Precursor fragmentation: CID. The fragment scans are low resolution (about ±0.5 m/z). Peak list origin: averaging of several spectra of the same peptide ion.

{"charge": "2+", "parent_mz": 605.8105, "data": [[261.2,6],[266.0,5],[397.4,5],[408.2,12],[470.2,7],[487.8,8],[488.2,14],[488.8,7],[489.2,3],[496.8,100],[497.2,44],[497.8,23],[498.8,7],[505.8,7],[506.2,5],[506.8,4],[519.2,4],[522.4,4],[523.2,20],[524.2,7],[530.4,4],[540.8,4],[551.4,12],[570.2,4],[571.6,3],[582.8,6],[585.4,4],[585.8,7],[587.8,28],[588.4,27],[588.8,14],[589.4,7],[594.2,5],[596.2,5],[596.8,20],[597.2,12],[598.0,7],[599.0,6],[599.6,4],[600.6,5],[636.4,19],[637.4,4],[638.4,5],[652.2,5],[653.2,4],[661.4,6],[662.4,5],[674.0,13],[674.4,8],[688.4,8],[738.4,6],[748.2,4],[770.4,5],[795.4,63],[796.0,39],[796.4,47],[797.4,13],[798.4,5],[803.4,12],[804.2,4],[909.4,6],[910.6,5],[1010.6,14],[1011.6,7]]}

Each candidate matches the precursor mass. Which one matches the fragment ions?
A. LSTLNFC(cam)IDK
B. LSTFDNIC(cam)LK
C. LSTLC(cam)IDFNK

Option C, LSTLC(cam)IDFNK. b and y ions with a match: 4 for A, 3 for B and 10 for C.

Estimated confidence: almost certain, 99%
Matched peaks: 261.2 [y(2)] | 397.4 [b(4)-18] | 408.2 [y(3)] | 496.8 [y(8)-18^2+] | 505.8 [y(8)^2+] | 506.2 [y(4)-17] | 523.2 [y(4)] | 524.2 [y(4) iso1] | 596.8 [p-18^2+] | 636.4 [y(5)] | 637.4 [y(5) iso1] | 688.4 [b(6)] | 796.4 [y(6)] | 797.4 [y(6) iso1] | 803.4 [b(7)] | 909.4 [y(7)] | 1010.6 [y(8)] | 1011.6 [y(8) iso1]